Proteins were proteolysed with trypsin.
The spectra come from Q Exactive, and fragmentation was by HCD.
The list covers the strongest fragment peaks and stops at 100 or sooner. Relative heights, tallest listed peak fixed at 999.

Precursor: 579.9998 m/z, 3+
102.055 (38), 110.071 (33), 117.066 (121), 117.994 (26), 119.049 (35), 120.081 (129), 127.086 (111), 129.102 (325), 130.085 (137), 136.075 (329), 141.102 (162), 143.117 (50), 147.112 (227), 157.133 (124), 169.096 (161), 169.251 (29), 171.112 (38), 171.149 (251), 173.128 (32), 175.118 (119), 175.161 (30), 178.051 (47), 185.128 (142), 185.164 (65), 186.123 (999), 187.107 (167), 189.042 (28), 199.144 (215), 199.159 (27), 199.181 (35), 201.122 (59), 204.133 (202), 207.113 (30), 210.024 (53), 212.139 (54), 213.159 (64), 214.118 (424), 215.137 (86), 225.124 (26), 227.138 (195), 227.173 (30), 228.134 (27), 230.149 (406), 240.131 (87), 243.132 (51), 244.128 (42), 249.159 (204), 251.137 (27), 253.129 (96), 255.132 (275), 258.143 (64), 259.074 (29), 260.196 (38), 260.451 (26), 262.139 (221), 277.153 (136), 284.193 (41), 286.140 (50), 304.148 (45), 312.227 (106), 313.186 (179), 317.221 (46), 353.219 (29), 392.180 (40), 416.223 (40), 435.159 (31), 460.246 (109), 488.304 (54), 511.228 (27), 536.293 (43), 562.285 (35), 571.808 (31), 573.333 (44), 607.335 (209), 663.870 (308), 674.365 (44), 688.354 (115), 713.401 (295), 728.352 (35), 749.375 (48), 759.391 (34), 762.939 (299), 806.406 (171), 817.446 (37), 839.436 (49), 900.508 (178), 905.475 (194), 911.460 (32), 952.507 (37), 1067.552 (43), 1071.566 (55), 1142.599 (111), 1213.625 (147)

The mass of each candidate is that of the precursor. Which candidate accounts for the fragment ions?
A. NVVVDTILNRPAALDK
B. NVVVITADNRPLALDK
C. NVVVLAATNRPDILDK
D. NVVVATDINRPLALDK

It is C, NVVVLAATNRPDILDK. b and y ions with a match: 7 for A, 8 for B, 13 for C and 7 for D.

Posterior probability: 0.99
Explained peaks: 147.11 (y1) | 262.14 (y2) | 488.30 (y4) | 1071.57 (y9) | 536.29 (y9^2) | 1142.60 (y10) | 571.81 (y10^2) | 607.34 (y11^2) | 663.87 (y12^2) | 713.40 (y13^2) | 762.94 (y14^2) | 214.12 (b2) | 313.19 (b3) | 129.10 (y1-18) | 130.09 (y1-17) | 244.13 (y2-18) | 952.51 (y8-18) | 186.12 (a2) | 284.19 (internal VLA) | 312.23 (internal VVL)